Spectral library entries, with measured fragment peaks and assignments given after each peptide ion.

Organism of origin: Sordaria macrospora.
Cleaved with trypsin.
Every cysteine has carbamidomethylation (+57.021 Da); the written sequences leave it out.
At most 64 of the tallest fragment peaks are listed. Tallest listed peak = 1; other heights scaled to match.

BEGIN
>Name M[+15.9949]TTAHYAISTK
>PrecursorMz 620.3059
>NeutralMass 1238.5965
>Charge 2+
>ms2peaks
x=86.0970 y=0.113 imm. L/I
x=110.0717 y=0.226 imm. H
x=129.0663 y=0.065
x=129.1025 y=0.565 y1-H2O
x=130.0865 y=0.412 y1-NH3
x=147.1129 y=0.737 y1
x=157.0968 y=0.232
x=167.0811 y=0.061
x=185.0921 y=0.163 b2-CH4SO
x=221.0950 y=0.284 a2
x=230.1504 y=0.157 y2-H2O
x=231.0804 y=0.175 b2-H2O
x=248.1603 y=0.492 y2
x=249.0902 y=0.587 b2
x=268.1294 y=0.121
x=282.1459 y=0.152
x=301.1304 y=0.118 internal-HY
x=332.1276 y=0.154 b3-H2O
x=335.1926 y=0.815 y3
x=372.1660 y=0.101 internal-AHY
x=403.1635 y=0.110 b4-H2O
x=410.2217 y=0.337 y7++
x=443.2057 y=0.085 internal-AHYA
x=448.2771 y=0.221 y4
x=466.2408 y=0.062
x=485.2492 y=0.146 internal-HYAI
x=487.2588 y=0.263 y9-H2O++
x=487.7256 y=0.062 b9-H2O++
x=494.2349 y=0.081 b5-CH4SO
x=496.2664 y=0.267 y9++
x=519.3156 y=0.406 y5
x=530.2424 y=0.146 a5
x=537.7834 y=0.228 y10-H2O++
x=544.2490 y=0.163
x=546.7911 y=0.089 y10++
x=551.7783 y=0.112
x=558.2316 y=0.213 b5
x=565.7802 y=0.116
x=574.7929 y=0.073
x=579.2939 y=0.263
x=588.3077 y=0.940 parent-CH4SO++
x=611.3031 y=0.307 parent-H2O++
x=657.3124 y=0.194
x=682.3766 y=0.758 y6
x=721.2985 y=0.242 b6
x=726.3613 y=0.082
x=728.3359 y=0.169 b7-CH4SO
x=774.3266 y=0.069 b7-H2O
x=792.3366 y=0.506 b7
x=801.4142 y=0.063
x=813.4282 y=0.060
x=819.4365 y=1.000 y7
x=827.3979 y=0.071
x=841.4185 y=0.194 b8-CH4SO
x=887.4137 y=0.059 b8-H2O
x=890.4730 y=0.834 y8
x=905.4218 y=0.361 b8
x=910.4375 y=0.128
x=928.4520 y=0.064 b9-CH4SO
x=974.4406 y=0.204 b9-H2O
x=991.5247 y=0.722 y9
x=992.4852 y=0.077
x=1075.4751 y=0.064
x=1092.5687 y=0.191 y10
END
Certainty: 0.99

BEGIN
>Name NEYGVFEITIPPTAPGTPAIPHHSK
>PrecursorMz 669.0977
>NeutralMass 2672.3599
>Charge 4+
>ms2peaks
x=187.1446 y=0.015
x=197.1278 y=0.028
x=199.0711 y=0.026
x=216.0971 y=0.057 a2
x=220.0923 y=0.016
x=225.0972 y=0.028 internal-HS
x=226.0822 y=0.035 b2-H2O
x=235.1186 y=0.036 internal-PH
x=244.0919 y=0.079 b2
x=252.1329 y=0.042
x=277.1168 y=0.053 internal-FE
x=296.1595 y=0.032 internal-PPT
x=301.7856 y=0.018
x=303.1620 y=0.037 y5++
x=323.1716 y=0.031
x=353.1941 y=0.029 y3-H2O
x=359.0270 y=0.033
x=361.0248 y=0.033
x=367.1978 y=0.097 internal-PPTA
x=371.2036 y=0.112 y3
x=372.1751 y=0.024 internal-PHH
x=407.1567 y=0.050 b3
x=447.1493 y=0.015 b4-NH3
x=464.1766 y=0.040 b4
x=473.2390 y=0.029
x=477.2197 y=0.015
x=518.2362 y=0.040
x=521.2726 y=0.019 internal-PPTAPG
x=535.2532 y=0.018 a5
x=546.2115 y=0.016 b5-NH3
x=563.2417 y=0.076 b5
x=571.3087 y=0.015 y11++
x=587.3035 y=0.048 y5-H2O
x=604.3097 y=0.065
x=605.3153 y=0.446 y5
x=622.3202 y=0.079
x=624.3397 y=0.017
x=679.3074 y=0.016
x=710.3211 y=0.034 b6
x=718.3921 y=0.029 y6
x=745.8951 y=0.021 y15-NH3++
x=754.9048 y=0.032
x=772.3933 y=0.042
x=789.4231 y=0.017 y7
x=790.4060 y=0.165
x=792.3875 y=0.037
x=821.3553 y=0.017 b7-H2O
x=822.3300 y=0.066 b7-NH3
x=839.3492 y=0.087 b7
x=885.4738 y=0.018
x=886.4817 y=0.213 y8
x=903.4868 y=0.146
x=1015.5135 y=0.027
x=1019.4707 y=0.014
x=1035.4797 y=0.106 b9-H2O
x=1137.6018 y=0.112
x=1141.6099 y=0.227 y11
x=1157.6277 y=0.017
x=1212.6375 y=0.014 y12
x=1274.6609 y=0.040
x=1361.6997 y=0.053
x=1410.7463 y=0.091 y14
x=1489.7793 y=0.114 y15-H2O
x=1507.8014 y=1.000 y15
END
Certainty: 0.99

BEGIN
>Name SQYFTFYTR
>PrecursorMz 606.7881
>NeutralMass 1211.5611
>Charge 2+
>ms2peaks
x=84.0431 y=0.056 imm. Q-NH3
x=86.0968 y=0.195
x=101.0712 y=0.067 imm. Q
x=105.0663 y=0.356
x=110.0716 y=0.033
x=120.0807 y=0.374 imm. F
x=129.1022 y=0.046
x=136.0759 y=0.271 imm. Y
x=157.1335 y=0.030
x=164.0340 y=0.034
x=175.1194 y=0.099 y1
x=181.0605 y=0.175
x=183.1489 y=0.317
x=185.1284 y=0.037
x=187.0865 y=0.029
x=188.1031 y=0.038 a2
x=198.0866 y=0.031 b2-H2O
x=199.0710 y=0.094 b2-NH3
x=201.1235 y=0.060
x=211.1436 y=0.124
x=216.0974 y=0.711 b2
x=219.1486 y=0.031
x=229.1182 y=0.058
x=258.1238 y=0.056
x=272.1714 y=0.073
x=276.1669 y=0.050 y2
x=280.1650 y=0.136
x=283.1435 y=0.263 internal-YF-CO
x=298.1752 y=0.192
x=300.1552 y=0.031
x=304.1637 y=0.029
x=311.1391 y=0.074 internal-YF
x=317.1745 y=0.124
x=362.1358 y=0.034 b3-NH3
x=365.2541 y=0.037
x=371.1672 y=0.060
x=379.1615 y=0.107 b3
x=383.2658 y=0.050
x=393.2490 y=0.053
x=409.2299 y=0.032
x=412.1862 y=0.045 internal-YFT
x=422.2021 y=0.033 y3-NH3
x=426.1651 y=0.137
x=439.2289 y=0.092 y3
x=533.2908 y=0.041
x=538.2772 y=0.084
x=586.2974 y=0.181 y4
x=599.3053 y=0.050
x=604.3311 y=0.030
x=687.3445 y=0.465 y5
x=727.3747 y=0.042
x=740.3230 y=0.056
x=784.4158 y=0.032
x=802.4290 y=0.488
x=816.3982 y=0.045 y6-H2O
x=834.4135 y=0.631 y6
x=837.3848 y=0.522
x=915.5037 y=0.038
x=979.4674 y=0.042 y7-H2O
x=997.4790 y=1.000 y7
x=1002.5426 y=0.214
x=1022.4628 y=0.113
x=1108.5120 y=0.060 y8-NH3
x=1115.6171 y=0.034
END
Certainty: 0.99

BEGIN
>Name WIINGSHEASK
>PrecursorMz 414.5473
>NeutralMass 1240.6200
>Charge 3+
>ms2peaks
x=86.0943 y=0.828 imm. L/I
x=110.0716 y=0.121 imm. H
x=120.0812 y=0.044
x=129.1023 y=0.248 y1-H2O
x=130.0652 y=0.112
x=130.0865 y=0.127 y1-NH3
x=132.0807 y=0.291
x=136.0755 y=0.045
x=141.1023 y=0.053
x=144.0810 y=0.025
x=147.1128 y=0.127 y1
x=159.0912 y=0.576 imm. W
x=170.0598 y=1.000
x=183.1132 y=0.043
x=187.0862 y=0.111
x=197.6543 y=0.023
x=198.1269 y=0.045
x=199.1803 y=0.345 internal-II-CO
x=200.1427 y=0.127
x=210.1277 y=0.023
x=221.1285 y=0.143
x=227.1531 y=0.079
x=227.1759 y=0.081 internal-II
x=228.1334 y=0.049 internal-IN
x=234.1447 y=0.074 y2
x=255.1488 y=0.307
x=267.1088 y=0.024 internal-HE
x=272.1751 y=0.532 a2
x=283.1429 y=0.080
x=286.1454 y=0.025 y5++
x=300.1697 y=0.074 b2
x=305.1809 y=0.067 y3
x=328.1933 y=0.085
x=358.1709 y=0.021 y7++
x=398.1674 y=0.058
x=408.8703 y=0.096 parent-NH3+++
x=411.1614 y=0.023 internal-GSHE
x=416.2177 y=0.054 y4-H2O
x=432.8480 y=0.085
x=434.2271 y=0.137 y4
x=460.7201 y=0.022 b8-NH3++
x=463.2256 y=0.057 y9-NH3++
x=471.7361 y=0.086 y9++
x=498.7556 y=0.062
x=525.2040 y=0.069
x=534.2906 y=0.025
x=571.2836 y=0.129 y5
x=580.3210 y=0.079
x=596.2434 y=0.068
x=658.3157 y=0.054 y6
x=663.3973 y=0.025
x=666.2501 y=0.023
x=683.2719 y=0.059
x=697.3221 y=0.026 y7-H2O
x=715.3361 y=0.340 y7
x=727.3926 y=0.025
x=811.3663 y=0.066 y8-H2O
x=812.3552 y=0.221 y8-NH3
x=829.3782 y=0.716 y8
x=840.3391 y=0.073
x=925.4401 y=0.030 y9-NH3
x=942.4649 y=0.076 y9
x=1031.6296 y=0.023
x=1241.6663 y=0.043
END
Certainty: 0.99

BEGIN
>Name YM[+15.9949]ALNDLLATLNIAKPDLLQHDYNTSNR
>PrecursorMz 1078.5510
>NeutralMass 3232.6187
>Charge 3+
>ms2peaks
x=228.1338 y=0.033 internal-LN
x=230.0809 y=0.368
x=247.1071 y=0.059 b2-CH4SO
x=294.0786 y=0.020
x=311.1053 y=0.288 b2
x=318.1436 y=0.045 b3-CH4SO
x=329.1804 y=0.021 internal-TLN
x=332.1631 y=0.024 internal-M[+15.9949]AL
x=343.1596 y=0.027 internal-LND
x=382.1425 y=0.314 b3
x=414.1969 y=0.037 internal-ALND
x=467.2308 y=0.054 a4
x=495.2245 y=0.053 b4
x=496.2750 y=0.023
x=513.3047 y=0.035
x=527.2852 y=0.040
x=609.2680 y=0.023 b5
x=706.2808 y=0.019 b6-H2O
x=707.2676 y=0.051 b6-NH3
x=724.2887 y=0.039 b6
x=754.3487 y=0.188 y6
x=792.3524 y=0.023
x=820.3508 y=0.029 b7-NH3
x=869.3715 y=0.082 y7
x=886.4457 y=0.063 y15++
x=1006.4327 y=0.170 y8
x=1056.5507 y=0.036 y18++
x=1108.0413 y=0.036
x=1134.0591 y=0.027 y20-NH3++
x=1134.4917 y=0.080 y9
x=1142.5994 y=0.148 y20++
x=1143.0837 y=0.300
x=1143.5657 y=0.060
x=1199.1418 y=0.108 y21++
x=1199.6282 y=0.228
x=1200.0984 y=0.038
x=1247.5828 y=0.051 y10
x=1248.5637 y=0.023
x=1255.6875 y=0.058 y22++
x=1256.1697 y=0.144
x=1256.6555 y=0.037
x=1313.1904 y=0.046 y23++
x=1313.6823 y=0.148 b23-NH3++
x=1360.6570 y=0.093 y11
x=1361.6704 y=0.109 y24-NH3++
x=1362.1937 y=0.049
x=1418.7231 y=0.032
x=1426.7137 y=0.052
x=1427.2329 y=0.097
x=1453.7446 y=0.036 y26-NH3++
x=1462.2559 y=0.083 y26++
x=1462.7454 y=0.294 b13
x=1555.6831 y=0.036 y13-NH3
x=1572.7312 y=1.000 y13
x=1700.8369 y=0.130 y14
x=1771.8761 y=0.079 y15
x=1772.8612 y=0.136
x=1997.9620 y=0.031
x=1999.0055 y=0.139 y17
x=2113.0649 y=0.131
x=2213.1328 y=0.286 y19
x=2739.3672 y=0.591 y24
x=3151.5630 y=0.020
x=3215.5803 y=0.023
END
Certainty: 0.99